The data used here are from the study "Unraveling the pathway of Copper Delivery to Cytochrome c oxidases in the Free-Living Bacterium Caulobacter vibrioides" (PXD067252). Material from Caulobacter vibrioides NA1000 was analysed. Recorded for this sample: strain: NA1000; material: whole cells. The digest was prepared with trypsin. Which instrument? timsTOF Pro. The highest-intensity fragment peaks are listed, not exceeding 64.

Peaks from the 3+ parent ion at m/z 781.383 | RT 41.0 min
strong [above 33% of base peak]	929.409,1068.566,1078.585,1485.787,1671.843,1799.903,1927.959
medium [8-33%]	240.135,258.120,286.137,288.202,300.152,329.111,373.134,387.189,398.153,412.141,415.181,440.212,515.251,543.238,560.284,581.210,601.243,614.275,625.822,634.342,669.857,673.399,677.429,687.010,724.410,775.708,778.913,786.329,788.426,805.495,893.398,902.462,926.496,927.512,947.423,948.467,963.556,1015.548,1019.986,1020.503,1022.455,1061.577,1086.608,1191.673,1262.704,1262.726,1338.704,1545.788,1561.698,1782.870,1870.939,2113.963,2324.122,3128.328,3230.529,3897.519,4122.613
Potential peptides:
#1 GDLEGAQDAFAQAAATTHALVER (prob. 0.99)
PTMs: none
Molecular formula: C99H156N30O36
Intensity explained: 49%
Backbone bonds with an ion: 13 of 22
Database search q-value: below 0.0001
Protein: Tetratricopeptide repeat family protein (CCNA_01479, A0A0H3C7F9)
Protein positions: 285-307
Order not shown by the fragments: G1-L3, Q12-A13, H18-V21, E22-R23
Labelled peaks:
724.410 → y6
926.496 → y8
1068.566 → y10
634.342 → y12²⁺
1338.704 → y13
669.857 → y13²⁺
1485.787 → y14
778.913 → y15²⁺
1671.843 → y16
1799.903 → y17
1870.939 → y18
1927.959 → y19
286.137 → b3
415.181 → b4
543.238 → b6
786.329 → b8
1019.986 → b21²⁺
625.822 → y12-NH3²⁺
1782.870 → y17-NH3
1020.503 → y20-NH3²⁺
387.189 → a4
775.708 → parent-NH3³⁺
300.152 → internal-LEG